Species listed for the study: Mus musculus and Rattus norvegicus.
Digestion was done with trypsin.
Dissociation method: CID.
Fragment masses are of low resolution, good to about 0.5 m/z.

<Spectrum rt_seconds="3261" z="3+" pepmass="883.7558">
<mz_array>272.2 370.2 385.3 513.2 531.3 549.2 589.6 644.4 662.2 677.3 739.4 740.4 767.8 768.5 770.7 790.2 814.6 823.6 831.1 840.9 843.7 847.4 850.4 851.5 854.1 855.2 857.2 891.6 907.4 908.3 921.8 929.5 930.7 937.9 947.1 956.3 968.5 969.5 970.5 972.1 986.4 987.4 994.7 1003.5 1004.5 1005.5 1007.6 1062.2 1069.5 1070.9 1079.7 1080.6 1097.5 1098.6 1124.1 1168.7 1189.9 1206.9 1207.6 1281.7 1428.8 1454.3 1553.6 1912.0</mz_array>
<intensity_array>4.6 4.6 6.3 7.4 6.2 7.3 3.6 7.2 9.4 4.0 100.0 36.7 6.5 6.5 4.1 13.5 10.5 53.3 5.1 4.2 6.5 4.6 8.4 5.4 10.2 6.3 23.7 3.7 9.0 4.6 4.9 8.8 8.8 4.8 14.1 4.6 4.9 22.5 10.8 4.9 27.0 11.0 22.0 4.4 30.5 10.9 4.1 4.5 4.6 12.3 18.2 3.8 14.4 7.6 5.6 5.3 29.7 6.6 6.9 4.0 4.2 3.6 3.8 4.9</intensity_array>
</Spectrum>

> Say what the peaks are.
- 272.2: y2+
- 370.2: y6++
- 385.3: y3+
- 513.2: y4+
- 662.2: b7+
- 739.4: y6+
- 740.4: y6+ isotope
- 767.8: b15-H2O++
- 814.6: y14-H2O++
- 823.6: y14++
- 840.9: b16++
- 850.4: y7-H2O+
- 930.7: y16++
- 947.1: b18-H2O++
- 969.5: y8+
- 970.5: y8+ isotope
- 986.4: b10-H2O+ or y17-NH3++
- 994.7: y17++
- 1004.5: b10+ or b19++
- 1070.9: y19-NH3++ or y19-H2O++
- 1079.7: y19++
- 1097.5: y9+
- 1098.6: y9+ isotope
- 1124.1: b21-H2O++
- 1189.9: b22++

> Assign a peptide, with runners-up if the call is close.
AM[+15.9949]SSVGIQTISDC[+57.0215]SVQTEPEQLPR (0.99)

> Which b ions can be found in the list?
b7, b16 and b22.

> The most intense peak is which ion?
Ion y6+ is the peak at m/z 739.4: the last 6 residues (PEQLPR), charge 1+.